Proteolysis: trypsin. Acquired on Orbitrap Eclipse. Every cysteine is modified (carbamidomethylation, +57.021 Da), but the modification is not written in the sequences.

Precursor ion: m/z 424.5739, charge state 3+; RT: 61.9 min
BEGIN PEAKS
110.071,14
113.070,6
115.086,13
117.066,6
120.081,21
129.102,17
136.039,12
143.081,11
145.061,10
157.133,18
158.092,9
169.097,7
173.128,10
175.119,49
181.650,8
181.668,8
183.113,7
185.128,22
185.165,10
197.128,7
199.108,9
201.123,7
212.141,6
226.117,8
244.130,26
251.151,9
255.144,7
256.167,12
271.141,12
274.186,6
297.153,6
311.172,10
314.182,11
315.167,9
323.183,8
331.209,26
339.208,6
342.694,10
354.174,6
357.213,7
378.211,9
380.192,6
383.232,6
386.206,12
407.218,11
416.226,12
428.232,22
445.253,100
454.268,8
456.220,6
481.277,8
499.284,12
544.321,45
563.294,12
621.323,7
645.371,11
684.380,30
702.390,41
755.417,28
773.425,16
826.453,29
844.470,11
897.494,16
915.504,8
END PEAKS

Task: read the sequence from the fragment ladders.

Precursor neutral mass is 1270.700 Da (m/z 424.5739, charge state 3+).

y series, read from the C-terminus, beginning at water plus a proton (19.018):
y1 175.119: +156.101 = R
y2 274.186: +99.067 = V
y3 331.209: +57.023 = G
y4 445.253: +114.044 = N
y5 544.321: +99.068 = V
y6 645.371: +101.050 = T
y7 702.390: +57.019 = G
y8 773.425: +71.035 = A
y9 844.470: +71.045 = A
y10 915.504: +71.034 = A
Delta (MH+ - last y): 356.20 = an open gap

b-ion series, N-terminus onward, starting at 1.007 (a proton):
b2 145.061: +144.054 = a gap that fits G + S (order open)
b3 244.130: +99.069 = V
b4 357.213: +113.083 = L/I
b6 499.284: +142.071 = a mass that would fit A + A

Combined: (144.054 Da)VLAAAGTVNGVR. These steps give only the mass of each gap. L is written for L/I.

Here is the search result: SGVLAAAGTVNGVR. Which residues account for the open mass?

144.054 = SG (calculated 144.053)
Peptide mass: 1270.699 Da (calculated).

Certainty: confident
Annotation: 445.253 [y4] | 175.119 [y1] | 544.321 [y5] | 702.390 [y7] | 684.380 [y7-H2O] | 826.453 [y9-H2O] | 755.417 [y8-H2O] | 244.130 [b3] | 331.209 [y3] | 185.128 [int(LA)] | 157.133 [int(LA-CO)] | 773.425 [y8] | 897.494 [y10-H2O] | 115.086 [int(AA-CO)] | 271.141 [int(VNG)] | 256.167 [int(LAA)] | 499.284 [b6] | 314.182 [y3-NH3] | 143.081 [int(AA)] | 645.371 [y6] | 844.470 [y9] | 342.694 [y7-H2O 2+] | 173.128 [int(TV-CO)] | 145.061 [b2] | 158.092 [y1-NH3] | 315.167 [int(TVN)] | 378.211 [y8-H2O 2+] | 915.504 [y10] | 226.117 [b3-H2O] | 481.277 [b6-H2O] | 323.183 [y6 2+] | 183.113 [int(TV-H2O)] | 357.213 [b4] | 201.123 [int(TV)] | 339.208 [b4-H2O] | 117.066 [a2] | 274.186 [y2]